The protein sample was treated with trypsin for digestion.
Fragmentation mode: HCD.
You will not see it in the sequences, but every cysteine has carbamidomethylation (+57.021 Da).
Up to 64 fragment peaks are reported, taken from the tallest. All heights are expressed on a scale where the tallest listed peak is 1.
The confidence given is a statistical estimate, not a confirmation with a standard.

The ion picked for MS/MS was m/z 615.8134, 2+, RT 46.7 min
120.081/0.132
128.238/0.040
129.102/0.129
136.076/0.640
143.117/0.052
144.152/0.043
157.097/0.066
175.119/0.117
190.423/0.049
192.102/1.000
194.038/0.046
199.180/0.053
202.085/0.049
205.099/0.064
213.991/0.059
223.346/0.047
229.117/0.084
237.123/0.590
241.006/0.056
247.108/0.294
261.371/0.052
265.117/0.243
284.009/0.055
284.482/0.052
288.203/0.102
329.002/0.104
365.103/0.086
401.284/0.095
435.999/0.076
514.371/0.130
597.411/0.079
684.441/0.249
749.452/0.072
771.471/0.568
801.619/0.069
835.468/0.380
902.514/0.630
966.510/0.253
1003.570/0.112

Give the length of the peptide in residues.
Residue count: 10.

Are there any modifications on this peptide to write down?
Affirmative: oxidation on M6.

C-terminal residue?
Arginine [R].

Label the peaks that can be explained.
175.119 y1 +R, 288.203 y2 +L, 401.284 y3 +L, 514.371 y4 +L, 835.468 y7 +SSM(+15.99), 966.510 y8 +M, 265.117 b2 +YT, 597.411 y5-CH4SO, 684.441 y6-CH4SO, 771.471 y7-CH4SO, 902.514 y8-CH4SO, 247.108 b2-H2O, 237.123 a2, 136.076 imm(Y)

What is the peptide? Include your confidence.
YTMSSM(+15.99)LLLR
Confidence: 0.99

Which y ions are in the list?
y1, y2, y3, y4, y7 and y8.

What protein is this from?
Ligand-gated cation channel ZACN (ZACN, Q401N2), residues 79 to 88.

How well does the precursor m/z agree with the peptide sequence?
Using the theoretical m/z of 615.8147, one obtains an error of -2.1 ppm.